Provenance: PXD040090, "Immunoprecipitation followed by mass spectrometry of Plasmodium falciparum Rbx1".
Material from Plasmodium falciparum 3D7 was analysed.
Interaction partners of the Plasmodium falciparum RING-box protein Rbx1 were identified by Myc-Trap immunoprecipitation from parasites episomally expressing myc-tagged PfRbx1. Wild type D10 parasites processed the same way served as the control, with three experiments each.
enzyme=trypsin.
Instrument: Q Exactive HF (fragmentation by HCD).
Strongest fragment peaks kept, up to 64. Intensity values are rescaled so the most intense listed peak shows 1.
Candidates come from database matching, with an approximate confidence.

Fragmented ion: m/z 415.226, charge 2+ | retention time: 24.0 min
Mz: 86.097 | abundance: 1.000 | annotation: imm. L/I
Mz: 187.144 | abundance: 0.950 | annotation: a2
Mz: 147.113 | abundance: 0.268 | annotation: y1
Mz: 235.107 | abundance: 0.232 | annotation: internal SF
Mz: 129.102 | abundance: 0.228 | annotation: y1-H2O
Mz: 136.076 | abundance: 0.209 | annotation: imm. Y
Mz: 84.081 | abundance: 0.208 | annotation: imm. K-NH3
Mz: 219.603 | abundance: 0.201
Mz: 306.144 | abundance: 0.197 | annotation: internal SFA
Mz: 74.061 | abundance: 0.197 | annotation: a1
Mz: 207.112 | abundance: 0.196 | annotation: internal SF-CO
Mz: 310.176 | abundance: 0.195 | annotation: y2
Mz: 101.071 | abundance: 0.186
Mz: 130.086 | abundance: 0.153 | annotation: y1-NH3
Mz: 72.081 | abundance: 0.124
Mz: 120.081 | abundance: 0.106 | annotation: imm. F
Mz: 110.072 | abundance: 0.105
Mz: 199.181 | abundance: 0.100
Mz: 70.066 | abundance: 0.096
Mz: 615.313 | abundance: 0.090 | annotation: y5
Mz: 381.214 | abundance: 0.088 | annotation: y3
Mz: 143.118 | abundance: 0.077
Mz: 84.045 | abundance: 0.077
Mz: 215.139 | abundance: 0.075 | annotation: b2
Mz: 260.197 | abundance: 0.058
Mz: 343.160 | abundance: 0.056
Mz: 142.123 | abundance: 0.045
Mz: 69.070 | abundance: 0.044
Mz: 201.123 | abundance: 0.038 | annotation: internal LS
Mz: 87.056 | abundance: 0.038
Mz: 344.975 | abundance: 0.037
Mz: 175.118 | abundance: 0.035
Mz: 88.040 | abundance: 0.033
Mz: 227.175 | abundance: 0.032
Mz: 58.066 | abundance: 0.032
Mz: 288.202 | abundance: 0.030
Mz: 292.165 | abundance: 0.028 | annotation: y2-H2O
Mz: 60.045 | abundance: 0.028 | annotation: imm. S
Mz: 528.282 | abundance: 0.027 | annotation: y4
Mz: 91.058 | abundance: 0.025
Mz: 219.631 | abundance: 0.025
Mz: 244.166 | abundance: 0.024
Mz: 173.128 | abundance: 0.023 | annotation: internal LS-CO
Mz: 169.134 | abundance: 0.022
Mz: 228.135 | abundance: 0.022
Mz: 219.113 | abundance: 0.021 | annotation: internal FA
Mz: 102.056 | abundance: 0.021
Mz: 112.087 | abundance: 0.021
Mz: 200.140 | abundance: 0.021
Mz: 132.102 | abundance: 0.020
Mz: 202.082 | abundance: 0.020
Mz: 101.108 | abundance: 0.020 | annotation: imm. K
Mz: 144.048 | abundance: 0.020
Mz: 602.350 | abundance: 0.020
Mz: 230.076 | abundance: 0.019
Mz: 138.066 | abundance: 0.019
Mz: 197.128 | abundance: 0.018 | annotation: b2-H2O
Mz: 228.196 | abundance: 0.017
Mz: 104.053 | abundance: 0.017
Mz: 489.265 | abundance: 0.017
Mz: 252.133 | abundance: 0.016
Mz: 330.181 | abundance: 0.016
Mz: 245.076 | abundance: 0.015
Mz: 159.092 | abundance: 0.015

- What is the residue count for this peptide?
  Residue count: 7.

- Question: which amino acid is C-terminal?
  K (lysine).

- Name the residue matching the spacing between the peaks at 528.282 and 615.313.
  Gap 87.031: serine (S), residue mass 87.032.

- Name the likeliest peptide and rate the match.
  TLSFAYK
Confidence: 99%

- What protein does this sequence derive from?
  P-type Ca(2+) transporter (PF3D7_0106300, Q76NN8), residues 760 to 766.

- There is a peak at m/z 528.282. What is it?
  The peak at m/z 528.282 is assigned to y4, which represents the last 4 residues (FAYK), charge 1+.

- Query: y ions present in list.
  y1, y2, y3, y4 and y5.